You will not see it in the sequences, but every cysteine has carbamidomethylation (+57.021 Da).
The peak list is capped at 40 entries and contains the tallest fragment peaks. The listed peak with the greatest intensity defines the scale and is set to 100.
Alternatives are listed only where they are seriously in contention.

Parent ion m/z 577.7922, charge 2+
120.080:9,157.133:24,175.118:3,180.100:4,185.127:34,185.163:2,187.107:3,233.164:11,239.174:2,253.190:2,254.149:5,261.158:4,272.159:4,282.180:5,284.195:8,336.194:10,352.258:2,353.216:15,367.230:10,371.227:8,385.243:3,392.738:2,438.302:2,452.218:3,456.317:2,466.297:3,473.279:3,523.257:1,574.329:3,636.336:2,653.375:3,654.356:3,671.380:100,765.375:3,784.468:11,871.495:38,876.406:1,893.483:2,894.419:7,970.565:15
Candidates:
#1 FLEELASMSK, high, 90%
Molecular formula: C51H83N11O17S | Calculated monoisotopic mass: 1153.5689 Da | Explained intensity: 11% | Cleavages seen: 5 of 9 | Source protein: Helicase ATP-binding domain-containing protein (drh-3, Q93413) | Protein positions: 618-627 | Species: Caenorhabditis elegans | Order not fixed by the main ion series: F1-L2, S7-K10
Matched peaks: y(4) = 452.22, y(5) = 523.26, y(6) = 636.34, y(7) = 765.38, y(8) = 894.42, b(2) = 261.16, y(8)-H2O = 876.41, a(2) = 233.16, imm(F) = 120.08

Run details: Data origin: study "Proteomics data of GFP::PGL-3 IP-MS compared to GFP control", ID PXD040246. Species of origin: Caenorhabditis elegans. Experimental condition: material: embryos; treatment: heat stress (26 °C); extract: GFP-Trap immunoprecipitation. Enzyme used for proteolysis: trypsin. How were the spectra acquired? On Orbitrap Exploris 480, using HCD.